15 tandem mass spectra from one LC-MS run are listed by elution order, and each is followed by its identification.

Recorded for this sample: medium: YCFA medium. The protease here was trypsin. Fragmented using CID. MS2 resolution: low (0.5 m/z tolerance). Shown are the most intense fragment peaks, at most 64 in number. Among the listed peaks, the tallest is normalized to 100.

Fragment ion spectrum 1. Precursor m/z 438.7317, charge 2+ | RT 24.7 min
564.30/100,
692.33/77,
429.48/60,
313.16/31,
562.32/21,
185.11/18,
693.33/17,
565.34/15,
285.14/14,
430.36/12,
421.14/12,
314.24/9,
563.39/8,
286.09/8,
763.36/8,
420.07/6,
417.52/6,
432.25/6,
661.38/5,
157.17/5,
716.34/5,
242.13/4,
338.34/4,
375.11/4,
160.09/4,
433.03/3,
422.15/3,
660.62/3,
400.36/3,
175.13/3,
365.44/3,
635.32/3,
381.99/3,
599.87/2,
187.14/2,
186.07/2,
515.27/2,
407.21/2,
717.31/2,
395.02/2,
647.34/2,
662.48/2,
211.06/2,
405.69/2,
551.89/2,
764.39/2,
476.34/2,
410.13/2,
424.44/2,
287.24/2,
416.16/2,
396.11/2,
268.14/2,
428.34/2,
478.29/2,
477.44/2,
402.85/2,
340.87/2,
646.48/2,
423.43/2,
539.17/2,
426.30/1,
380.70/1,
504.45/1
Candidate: IAGAPEYR - 0.99
Marked peaks: 175.13 [y(1)]; 185.11 [b(2)]; 242.13 [b(3)]; 285.14 [a(4)]; 313.16 [b(4)]; 429.48 [precursor-H2O(2+)]; 564.30 [y(4)]; 565.34 [y(4) M+1]; 635.32 [y(5)]; 692.33 [y(6)]; 693.33 [y(6) M+1]; 763.36 [y(7)]; 764.39 [y(7) M+1]

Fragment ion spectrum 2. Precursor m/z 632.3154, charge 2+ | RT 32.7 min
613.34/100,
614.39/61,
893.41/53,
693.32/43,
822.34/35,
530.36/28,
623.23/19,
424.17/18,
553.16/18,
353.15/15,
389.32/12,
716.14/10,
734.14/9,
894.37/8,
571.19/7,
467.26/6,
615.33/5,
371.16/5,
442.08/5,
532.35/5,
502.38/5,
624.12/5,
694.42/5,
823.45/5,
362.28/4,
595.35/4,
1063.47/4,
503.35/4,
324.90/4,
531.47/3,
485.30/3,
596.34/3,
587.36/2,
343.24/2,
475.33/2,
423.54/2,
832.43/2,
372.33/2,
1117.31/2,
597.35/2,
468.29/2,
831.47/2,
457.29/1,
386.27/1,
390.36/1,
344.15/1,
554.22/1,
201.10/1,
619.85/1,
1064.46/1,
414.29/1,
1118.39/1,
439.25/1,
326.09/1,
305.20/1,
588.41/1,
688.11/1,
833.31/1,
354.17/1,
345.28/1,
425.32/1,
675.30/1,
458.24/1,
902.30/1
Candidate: EAGLAEYPAGGTK - 0.99
Marked peaks: 343.24 [a(4)]; 353.15 [b(4)-H2O]; 354.17 [b(4)-H2O M+1]; 362.28 [y(4)]; 371.16 [b(4)]; 424.17 [b(5)-H2O]; 425.32 [b(5)-H2O M+1]; 442.08 [b(5)]; 530.36 [y(6)]; 531.47 [y(6) M+1]; 532.35 [y(11)(2+)]; 553.16 [b(6)-H2O]; 554.22 [b(6)-H2O M+1]; 571.19 [b(6)]; 623.23 [precursor-H2O(2+)]; 693.32 [y(7)]; 694.42 [y(7) M+1]; 734.14 [b(7)]; 822.34 [y(8)]; 823.45 [y(8) M+1]; 893.41 [y(9)]; 894.37 [y(9) M+1]; 1063.47 [y(11)]; 1064.46 [y(11) M+1]

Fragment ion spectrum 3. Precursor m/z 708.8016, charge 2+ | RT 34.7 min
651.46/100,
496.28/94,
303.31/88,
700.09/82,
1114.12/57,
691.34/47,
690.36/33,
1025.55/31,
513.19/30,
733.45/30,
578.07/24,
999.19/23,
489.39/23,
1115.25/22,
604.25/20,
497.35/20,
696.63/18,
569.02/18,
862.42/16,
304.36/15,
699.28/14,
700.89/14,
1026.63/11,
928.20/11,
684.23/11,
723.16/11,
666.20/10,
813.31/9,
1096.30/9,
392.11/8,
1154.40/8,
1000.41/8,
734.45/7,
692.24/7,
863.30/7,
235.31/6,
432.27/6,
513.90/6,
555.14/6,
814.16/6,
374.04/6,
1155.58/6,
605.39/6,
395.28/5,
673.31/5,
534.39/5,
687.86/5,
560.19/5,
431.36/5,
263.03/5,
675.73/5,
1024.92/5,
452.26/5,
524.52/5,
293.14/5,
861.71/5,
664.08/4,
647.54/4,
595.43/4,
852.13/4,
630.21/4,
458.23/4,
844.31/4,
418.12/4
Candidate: DFEYEEDADKR - 0.99
Marked peaks: 235.31 [a(2)]; 263.03 [b(2)]; 303.31 [y(2)]; 374.04 [b(3)-H2O]; 392.11 [b(3)]; 418.12 [y(3)]; 489.39 [y(4)]; 513.19 [y(8)(2+)]; 555.14 [b(4)]; 578.07 [y(9)(2+)]; 604.25 [y(5)]; 605.39 [y(5) M+1]; 651.46 [y(10)(2+)]; 666.20 [b(5)-H2O]; 684.23 [b(5)]; 700.09 [precursor-H2O(2+)]; 733.45 [y(6)]; 734.45 [y(6) M+1]; 813.31 [b(6)]; 814.16 [b(6) M+1]; 844.31 [y(7)-H2O]; 862.42 [y(7)]; 863.30 [y(7) M+1]; 928.20 [b(7)]; 999.19 [b(8)]; 1025.55 [y(8)]; 1026.63 [y(8) M+1]; 1096.30 [b(9)-H2O]; 1114.12 [b(9)]; 1115.25 [b(9) M+1]; 1154.40 [y(9)]; 1155.58 [y(9) M+1]

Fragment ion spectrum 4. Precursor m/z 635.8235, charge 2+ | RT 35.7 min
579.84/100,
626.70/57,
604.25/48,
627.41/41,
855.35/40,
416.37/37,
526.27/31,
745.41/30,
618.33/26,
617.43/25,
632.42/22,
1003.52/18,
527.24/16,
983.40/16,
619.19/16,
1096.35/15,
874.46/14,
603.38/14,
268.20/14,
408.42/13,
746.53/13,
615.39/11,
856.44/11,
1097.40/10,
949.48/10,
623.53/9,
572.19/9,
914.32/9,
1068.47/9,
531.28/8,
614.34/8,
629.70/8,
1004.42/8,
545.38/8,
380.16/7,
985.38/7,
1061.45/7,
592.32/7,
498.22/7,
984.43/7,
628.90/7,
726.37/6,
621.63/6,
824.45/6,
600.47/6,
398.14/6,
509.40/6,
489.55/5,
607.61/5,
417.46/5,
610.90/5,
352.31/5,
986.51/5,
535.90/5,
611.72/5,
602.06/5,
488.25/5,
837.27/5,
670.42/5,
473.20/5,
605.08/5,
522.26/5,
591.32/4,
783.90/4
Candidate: [Gln->pyro-Glu]-QREEISEQIR - 0.99
Marked peaks: 268.20 [b(2)]; 380.16 [b(3)-NH3]; 416.37 [y(3)]; 417.46 [y(3) M+1]; 498.22 [a(4)]; 526.27 [b(4)]; 545.38 [y(4)]; 614.34 [y(5)-H2O]; 615.39 [y(5)-NH3]; 626.70 [precursor-H2O(2+)]; 632.42 [y(5)]; 726.37 [b(6)]; 745.41 [y(6)]; 746.53 [y(6) M+1]; 855.35 [b(7)]; 874.46 [y(7)]; 983.40 [b(8)]; 984.43 [b(8) M+1]; 1003.52 [y(8)]; 1004.42 [y(8) M+1]

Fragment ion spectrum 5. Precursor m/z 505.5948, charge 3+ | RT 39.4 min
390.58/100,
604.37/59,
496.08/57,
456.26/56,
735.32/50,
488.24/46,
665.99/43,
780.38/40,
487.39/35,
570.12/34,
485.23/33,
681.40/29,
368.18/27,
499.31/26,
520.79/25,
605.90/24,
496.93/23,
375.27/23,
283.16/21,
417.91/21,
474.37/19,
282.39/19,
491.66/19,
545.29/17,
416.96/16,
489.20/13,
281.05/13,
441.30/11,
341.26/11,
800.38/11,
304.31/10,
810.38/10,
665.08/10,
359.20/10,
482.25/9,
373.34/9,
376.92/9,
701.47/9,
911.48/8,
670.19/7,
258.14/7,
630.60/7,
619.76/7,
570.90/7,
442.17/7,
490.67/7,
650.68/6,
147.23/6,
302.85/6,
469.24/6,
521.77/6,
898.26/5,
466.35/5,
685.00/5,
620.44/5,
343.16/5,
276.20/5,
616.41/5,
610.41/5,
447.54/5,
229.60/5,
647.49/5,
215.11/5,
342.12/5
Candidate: DQRPIAVMVDNEK - 0.99
Marked peaks: 147.23 [y(1)]; 258.14 [y(2)-H2O]; 276.20 [y(2)]; 302.85 [y(5)(2+)]; 341.26 [b(6)(2+)]; 359.20 [y(6)-H2O(2+)]; 368.18 [y(6)(2+)]; 390.58 [b(7)(2+)]; 417.91 [y(7)(2+)]; 456.26 [b(8)(2+)]; 604.37 [y(5)]; 610.41 [b(5)]; 620.44 [b(11)(2+)]; 681.40 [b(6)]; 685.00 [b(12)(2+)]; 735.32 [y(6)]; 780.38 [b(7)]; 911.48 [b(8)]

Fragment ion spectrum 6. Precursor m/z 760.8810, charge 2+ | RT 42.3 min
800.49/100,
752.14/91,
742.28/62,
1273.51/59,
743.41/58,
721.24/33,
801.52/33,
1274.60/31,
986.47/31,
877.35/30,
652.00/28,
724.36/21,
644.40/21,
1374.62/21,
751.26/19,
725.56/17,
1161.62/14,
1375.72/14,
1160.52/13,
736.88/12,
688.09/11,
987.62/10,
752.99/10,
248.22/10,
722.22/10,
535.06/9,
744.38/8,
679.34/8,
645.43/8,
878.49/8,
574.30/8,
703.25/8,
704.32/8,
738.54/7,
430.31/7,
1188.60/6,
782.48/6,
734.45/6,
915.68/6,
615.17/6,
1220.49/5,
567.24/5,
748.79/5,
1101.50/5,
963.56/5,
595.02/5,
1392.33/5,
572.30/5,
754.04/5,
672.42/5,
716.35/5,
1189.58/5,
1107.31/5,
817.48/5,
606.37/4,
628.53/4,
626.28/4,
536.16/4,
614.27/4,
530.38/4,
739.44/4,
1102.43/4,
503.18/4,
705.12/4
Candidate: AFNSDADRPWITK - 0.99
Marked peaks: 248.22 [y(2)]; 535.06 [b(5)]; 536.16 [b(5) M+1]; 595.02 [y(10)(2+)]; 606.37 [b(6)]; 626.28 [y(5)-H2O]; 644.40 [y(5)]; 645.43 [y(5) M+1]; 652.00 [y(11)(2+)]; 688.09 [b(12)(2+)]; 703.25 [b(7)-H2O]; 716.35 [y(12)-H2O(2+)]; 721.24 [b(7)]; 722.22 [b(7) M+1]; 752.14 [precursor-H2O(2+)]; 782.48 [y(6)-H2O]; 800.49 [y(6)]; 801.52 [y(6) M+1]; 877.35 [b(8)]; 878.49 [b(8) M+1]; 986.47 [y(8)]; 987.62 [y(8) M+1]; 1101.50 [y(9)]; 1102.43 [y(9) M+1]; 1160.52 [b(10)]; 1188.60 [y(10)]; 1189.58 [y(10) M+1]; 1273.51 [b(11)]; 1274.60 [b(11) M+1]; 1374.62 [b(12)]; 1375.72 [b(12) M+1]

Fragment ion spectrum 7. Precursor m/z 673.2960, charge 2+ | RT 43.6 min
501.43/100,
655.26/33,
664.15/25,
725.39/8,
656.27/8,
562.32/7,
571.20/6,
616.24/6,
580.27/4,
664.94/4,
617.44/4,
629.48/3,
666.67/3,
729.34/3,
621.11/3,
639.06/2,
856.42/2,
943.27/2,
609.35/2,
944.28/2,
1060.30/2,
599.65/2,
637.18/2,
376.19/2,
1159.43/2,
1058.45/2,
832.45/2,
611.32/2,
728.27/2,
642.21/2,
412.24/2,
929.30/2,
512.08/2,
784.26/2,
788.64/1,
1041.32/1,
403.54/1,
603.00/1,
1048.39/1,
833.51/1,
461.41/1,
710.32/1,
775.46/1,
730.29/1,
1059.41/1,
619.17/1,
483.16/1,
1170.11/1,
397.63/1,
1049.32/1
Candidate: VSTDSMYWNSR - 0.99
Marked peaks: 562.32 [y(4)]; 571.20 [y(9)-H2O(2+)]; 580.27 [y(9)(2+)]; 621.11 [b(6)]; 664.15 [precursor-H2O(2+)]; 725.39 [y(5)]; 856.42 [y(6)]; 943.27 [y(7)]

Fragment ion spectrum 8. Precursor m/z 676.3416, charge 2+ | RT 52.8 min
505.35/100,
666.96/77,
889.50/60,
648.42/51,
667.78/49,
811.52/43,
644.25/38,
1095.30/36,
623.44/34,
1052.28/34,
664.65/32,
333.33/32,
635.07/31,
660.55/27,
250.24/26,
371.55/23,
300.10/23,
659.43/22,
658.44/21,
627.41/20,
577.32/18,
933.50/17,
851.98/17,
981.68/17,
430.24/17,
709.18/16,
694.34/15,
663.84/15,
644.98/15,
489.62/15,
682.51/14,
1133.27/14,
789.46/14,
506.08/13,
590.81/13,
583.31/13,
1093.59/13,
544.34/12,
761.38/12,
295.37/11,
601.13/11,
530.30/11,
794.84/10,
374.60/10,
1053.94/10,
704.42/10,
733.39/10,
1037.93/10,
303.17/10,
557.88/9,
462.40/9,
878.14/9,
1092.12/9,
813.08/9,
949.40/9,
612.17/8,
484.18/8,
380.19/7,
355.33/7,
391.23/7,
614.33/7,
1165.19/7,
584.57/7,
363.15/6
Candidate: DAIYQIEGSDIK - 0.99
Marked peaks: 300.10 [b(3)]; 462.40 [y(4)]; 583.31 [y(10)(2+)]; 648.42 [y(6)]; 666.96 [precursor-H2O(2+)]; 704.42 [b(6)]; 761.38 [y(7)]; 889.50 [y(8)]; 1052.28 [y(9)]

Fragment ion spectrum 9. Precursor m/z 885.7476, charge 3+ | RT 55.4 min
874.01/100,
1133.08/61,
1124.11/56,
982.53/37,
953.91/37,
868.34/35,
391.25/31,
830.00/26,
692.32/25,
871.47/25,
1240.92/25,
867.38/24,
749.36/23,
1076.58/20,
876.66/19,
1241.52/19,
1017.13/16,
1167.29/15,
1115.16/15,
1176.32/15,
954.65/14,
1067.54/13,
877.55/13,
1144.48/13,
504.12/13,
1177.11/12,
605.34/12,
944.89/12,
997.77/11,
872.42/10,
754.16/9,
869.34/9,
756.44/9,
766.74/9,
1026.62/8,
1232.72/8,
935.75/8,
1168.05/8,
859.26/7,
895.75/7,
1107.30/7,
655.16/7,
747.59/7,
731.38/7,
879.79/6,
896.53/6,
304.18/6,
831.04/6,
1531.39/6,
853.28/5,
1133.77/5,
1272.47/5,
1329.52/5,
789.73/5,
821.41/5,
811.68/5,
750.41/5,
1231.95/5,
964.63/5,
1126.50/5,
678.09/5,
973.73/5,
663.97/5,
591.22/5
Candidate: ANADAHAADSTVTTGQFTFGSTISER - 0.99
Marked peaks: 304.18 [y(2)]; 391.25 [y(3)]; 504.12 [y(4)]; 605.34 [y(5)]; 663.97 [b(14)(2+)]; 692.32 [y(6)]; 731.38 [y(7)-H2O]; 749.36 [y(7)]; 750.41 [y(7) M+1]; 756.44 [b(16)(2+)]; 766.74 [y(14)(2+)]; 830.00 [b(17)(2+)]; 871.47 [b(18)-H2O(2+)]; 879.79 [precursor-H2O(3+)]; 944.89 [b(19)-H2O(2+)]; 953.91 [b(19)(2+)]; 982.53 [b(20)(2+)]; 1017.13 [b(21)-H2O(2+)]; 1067.54 [b(22)-H2O(2+)]; 1076.58 [b(22)(2+)]; 1124.11 [b(23)-H2O(2+)]; 1126.50 [y(10)-H2O]; 1133.08 [b(23)(2+)]; 1144.48 [y(10)]; 1176.32 [b(24)(2+)]; 1240.92 [b(25)(2+)]; 1272.47 [y(11)]; 1329.52 [y(12)]

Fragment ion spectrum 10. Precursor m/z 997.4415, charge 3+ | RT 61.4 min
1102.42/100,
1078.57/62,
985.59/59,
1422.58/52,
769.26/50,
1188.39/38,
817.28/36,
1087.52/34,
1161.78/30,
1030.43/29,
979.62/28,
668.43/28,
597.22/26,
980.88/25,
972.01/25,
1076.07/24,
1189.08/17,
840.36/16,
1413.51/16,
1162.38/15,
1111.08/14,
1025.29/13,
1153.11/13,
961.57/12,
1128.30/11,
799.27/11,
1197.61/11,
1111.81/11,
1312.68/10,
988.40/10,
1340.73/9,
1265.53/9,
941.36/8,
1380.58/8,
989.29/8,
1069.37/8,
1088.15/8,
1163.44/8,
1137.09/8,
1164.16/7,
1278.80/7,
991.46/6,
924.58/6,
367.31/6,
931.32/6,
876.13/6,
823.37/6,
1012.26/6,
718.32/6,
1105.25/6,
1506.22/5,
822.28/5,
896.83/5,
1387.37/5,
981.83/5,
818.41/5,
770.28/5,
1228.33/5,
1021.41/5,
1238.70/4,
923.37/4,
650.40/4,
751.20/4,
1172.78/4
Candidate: VSTETEAVNVNDDEAAFEGATATADDGYK - 0.90
Marked peaks: 597.22 [y(5)]; 668.43 [y(6)]; 718.32 [b(7)]; 751.20 [y(7)-H2O]; 769.26 [y(7)]; 770.28 [y(7) M+1]; 799.27 [b(8)-H2O]; 817.28 [b(8)]; 818.41 [b(8) M+1]; 822.28 [y(8)-H2O]; 840.36 [y(8)]; 896.83 [b(17)(2+)]; 923.37 [y(9)-H2O]; 931.32 [b(9)]; 941.36 [y(9)]; 961.57 [b(18)(2+)]; 972.01 [y(19)-H2O(2+)]; 980.88 [y(19)(2+) or b(19)-H2O(2+)]; 991.46 [precursor-H2O(3+)]; 1012.26 [y(10)]; 1021.41 [y(20)-H2O(2+)]; 1025.29 [b(20)(2+)]; 1030.43 [b(10) or y(20)(2+)]; 1069.37 [y(11)]; 1076.07 [b(21)(2+)]; 1078.57 [y(21)-H2O(2+)]; 1087.52 [y(21)(2+)]; 1102.42 [b(22)-H2O(2+)]; 1111.81 [b(22)(2+)]; 1137.09 [y(22)(2+)]; 1153.11 [b(23)-H2O(2+)]; 1161.78 [b(23)(2+)]; 1188.39 [b(24)-H2O(2+)]; 1197.61 [b(24)(2+)]; 1312.68 [b(26)(2+)]; 1413.51 [b(28)-H2O(2+)]; 1422.58 [b(28)(2+)]

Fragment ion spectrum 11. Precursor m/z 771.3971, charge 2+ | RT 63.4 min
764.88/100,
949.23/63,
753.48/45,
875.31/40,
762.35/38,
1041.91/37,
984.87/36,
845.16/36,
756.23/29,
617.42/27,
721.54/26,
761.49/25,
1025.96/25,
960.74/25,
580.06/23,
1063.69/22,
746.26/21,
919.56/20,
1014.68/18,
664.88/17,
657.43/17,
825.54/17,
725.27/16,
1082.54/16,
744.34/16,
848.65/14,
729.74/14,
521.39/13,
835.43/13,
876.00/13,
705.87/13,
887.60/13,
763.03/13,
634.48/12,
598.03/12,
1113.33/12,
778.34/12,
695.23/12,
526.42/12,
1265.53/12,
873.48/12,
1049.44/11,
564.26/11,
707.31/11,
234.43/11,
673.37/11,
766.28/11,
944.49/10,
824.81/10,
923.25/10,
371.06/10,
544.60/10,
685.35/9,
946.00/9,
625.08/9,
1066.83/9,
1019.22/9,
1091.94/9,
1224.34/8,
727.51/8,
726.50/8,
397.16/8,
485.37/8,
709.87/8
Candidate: YGYTIVVEDLAGNK - 0.90
Marked peaks: 371.06 [y(4)-H2O]; 580.06 [b(5)-H2O or y(11)(2+)]; 598.03 [b(5)]; 617.42 [y(6)]; 746.26 [y(7)]; 762.35 [precursor-H2O(2+)]; 778.34 [b(7)-H2O]; 845.16 [y(8)]; 944.49 [y(9)]; 1224.34 [b(11)]

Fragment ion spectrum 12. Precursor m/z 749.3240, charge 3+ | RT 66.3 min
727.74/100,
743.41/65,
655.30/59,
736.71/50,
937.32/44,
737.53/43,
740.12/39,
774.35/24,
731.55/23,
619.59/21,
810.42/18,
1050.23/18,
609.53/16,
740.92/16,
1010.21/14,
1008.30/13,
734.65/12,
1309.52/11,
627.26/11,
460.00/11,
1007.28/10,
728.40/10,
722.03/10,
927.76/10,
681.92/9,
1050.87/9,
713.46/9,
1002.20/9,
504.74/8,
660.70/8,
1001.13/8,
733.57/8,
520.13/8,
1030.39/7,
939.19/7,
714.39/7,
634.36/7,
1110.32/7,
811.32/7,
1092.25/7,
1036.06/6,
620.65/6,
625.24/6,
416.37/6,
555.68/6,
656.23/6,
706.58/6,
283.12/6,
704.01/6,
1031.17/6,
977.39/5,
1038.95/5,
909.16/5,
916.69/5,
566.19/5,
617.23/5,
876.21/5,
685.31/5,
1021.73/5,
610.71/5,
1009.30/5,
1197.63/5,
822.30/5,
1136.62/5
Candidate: IIGDNTDM[Oxidation]YAQAYFDYDSK - 0.90
Marked peaks: 504.74 [y(8)(2+)]; 520.13 [b(9)(2+)]; 555.68 [b(10)(2+)]; 619.59 [b(11)(2+)]; 627.26 [y(5)]; 655.30 [b(12)(2+)]; 727.74 [b(13)-H2O(2+)]; 736.71 [b(13)(2+)]; 743.41 [precursor-H2O(3+)]; 774.35 [y(6)]; 810.42 [b(14)(2+)]; 876.21 [b(8)]; 937.32 [y(7)]; 1007.28 [b(17)(2+)]; 1008.30 [y(8)]; 1009.30 [y(8) M+1]; 1010.21 [y(17)(2+)]; 1050.23 [b(18)(2+)]; 1110.32 [b(10)]; 1309.52 [b(12)]

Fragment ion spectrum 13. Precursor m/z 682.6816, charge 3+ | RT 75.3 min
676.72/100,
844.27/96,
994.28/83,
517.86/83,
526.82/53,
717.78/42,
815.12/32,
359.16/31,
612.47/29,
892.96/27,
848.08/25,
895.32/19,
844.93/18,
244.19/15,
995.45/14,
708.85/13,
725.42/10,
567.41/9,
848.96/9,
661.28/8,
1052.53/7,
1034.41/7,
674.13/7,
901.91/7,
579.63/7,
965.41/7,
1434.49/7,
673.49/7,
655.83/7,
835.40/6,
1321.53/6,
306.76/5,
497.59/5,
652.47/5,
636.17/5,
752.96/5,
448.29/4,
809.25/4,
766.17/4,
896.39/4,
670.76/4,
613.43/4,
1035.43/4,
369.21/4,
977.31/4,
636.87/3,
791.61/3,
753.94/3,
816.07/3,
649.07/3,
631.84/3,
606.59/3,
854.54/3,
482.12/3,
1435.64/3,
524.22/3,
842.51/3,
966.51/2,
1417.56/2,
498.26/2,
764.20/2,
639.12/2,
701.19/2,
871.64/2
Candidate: IPM[Oxidation]FNFEVPTELPGVDPK - 0.99
Marked peaks: 244.19 [y(2)]; 306.76 [y(6)(2+)]; 359.16 [y(3)]; 517.86 [y(10)-H2O(2+)]; 526.82 [y(10)(2+)]; 567.41 [y(11)-H2O(2+)]; 612.47 [y(6)]; 613.43 [y(6) M+1]; 652.47 [b(11)-H2O(2+)]; 661.28 [b(11)(2+)]; 676.72 [precursor-H2O(3+)]; 708.85 [b(12)-H2O(2+)]; 717.78 [b(12)(2+)]; 725.42 [y(7)]; 844.27 [b(15)(2+)]; 854.54 [y(8)]; 892.96 [b(16)-H2O(2+)]; 895.32 [b(7)]; 896.39 [b(7) M+1]; 901.91 [b(16)(2+)]; 994.28 [b(8)]; 995.45 [b(8) M+1]; 1052.53 [y(10)]; 1321.53 [b(11)]; 1434.49 [b(12)]; 1435.64 [b(12) M+1]

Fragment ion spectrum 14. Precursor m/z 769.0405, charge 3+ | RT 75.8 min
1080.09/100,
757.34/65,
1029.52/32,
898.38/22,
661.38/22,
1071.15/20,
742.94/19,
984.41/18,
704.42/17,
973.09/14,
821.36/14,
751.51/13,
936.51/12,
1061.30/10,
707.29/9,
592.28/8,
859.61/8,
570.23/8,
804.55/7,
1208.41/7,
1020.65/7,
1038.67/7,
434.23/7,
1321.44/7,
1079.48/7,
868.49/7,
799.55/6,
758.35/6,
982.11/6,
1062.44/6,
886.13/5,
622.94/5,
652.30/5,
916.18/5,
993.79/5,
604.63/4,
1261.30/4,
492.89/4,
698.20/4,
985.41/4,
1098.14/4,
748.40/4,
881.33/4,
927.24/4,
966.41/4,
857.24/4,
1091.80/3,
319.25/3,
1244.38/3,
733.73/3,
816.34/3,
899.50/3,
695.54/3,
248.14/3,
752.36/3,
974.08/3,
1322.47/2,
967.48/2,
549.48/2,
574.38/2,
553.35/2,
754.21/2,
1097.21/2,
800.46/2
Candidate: DNINIQTVYFLYNDGTDATK - 0.99
Marked peaks: 248.14 [y(2)]; 319.25 [y(3)]; 434.23 [y(4)]; 570.23 [b(5)]; 592.28 [y(6)]; 622.94 [y(11)(2+)]; 652.30 [b(11)-H2O(2+)]; 661.38 [b(11)(2+)]; 704.42 [y(12)(2+)]; 707.29 [y(7)]; 742.94 [b(12)(2+)]; 804.55 [y(14)(2+)]; 821.36 [y(8)]; 859.61 [y(15)-H2O(2+)]; 868.49 [y(15)(2+)]; 898.38 [b(8)]; 899.50 [b(8) M+1]; 936.51 [b(16)(2+)]; 966.41 [y(9)-H2O]; 967.48 [y(9)-H2O M+1]; 973.09 [y(17)-H2O(2+)]; 982.11 [y(17)(2+)]; 984.41 [y(9)]; 985.41 [y(9) M+1]; 1029.52 [b(18)(2+)]; 1038.67 [y(18)(2+)]; 1071.15 [b(19)-H2O(2+)]; 1079.48 [y(10)-H2O]; 1080.09 [b(19)(2+)]

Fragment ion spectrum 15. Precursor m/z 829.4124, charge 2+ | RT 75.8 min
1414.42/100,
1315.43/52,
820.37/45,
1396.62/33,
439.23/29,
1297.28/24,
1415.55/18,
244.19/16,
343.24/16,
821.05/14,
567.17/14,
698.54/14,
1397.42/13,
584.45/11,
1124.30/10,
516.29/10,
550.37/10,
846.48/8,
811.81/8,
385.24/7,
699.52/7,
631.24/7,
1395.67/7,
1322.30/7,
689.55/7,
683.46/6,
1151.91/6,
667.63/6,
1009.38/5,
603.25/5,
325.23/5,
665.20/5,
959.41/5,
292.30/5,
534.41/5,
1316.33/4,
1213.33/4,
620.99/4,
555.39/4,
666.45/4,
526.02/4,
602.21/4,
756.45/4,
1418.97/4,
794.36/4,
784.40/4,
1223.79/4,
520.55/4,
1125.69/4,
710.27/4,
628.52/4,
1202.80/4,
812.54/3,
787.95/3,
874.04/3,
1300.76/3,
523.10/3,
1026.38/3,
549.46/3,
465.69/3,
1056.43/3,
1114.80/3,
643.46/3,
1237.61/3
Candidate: FDTGLDYFNEIVPK - 0.99
Marked peaks: 244.19 [y(2)]; 325.23 [y(3)-H2O]; 343.24 [y(3)]; 439.23 [y(4)-NH3]; 516.29 [b(5)-H2O]; 534.41 [b(5)]; 567.17 [y(5)-H2O]; 631.24 [b(6)-H2O]; 698.54 [y(12)(2+)]; 784.40 [a(7)]; 794.36 [b(7)-H2O]; 820.37 [precursor-H2O(2+)]; 846.48 [y(7)]; 959.41 [b(8)]; 1009.38 [y(8)]; 1056.43 [b(9)-NH3]; 1124.30 [y(9)]; 1237.61 [y(10)]; 1315.43 [b(11)]; 1316.33 [b(11) M+1]; 1395.67 [y(12)]; 1396.62 [b(12)-H2O]; 1397.42 [b(12)-H2O M+1]; 1414.42 [b(12)]; 1415.55 [b(12) M+1]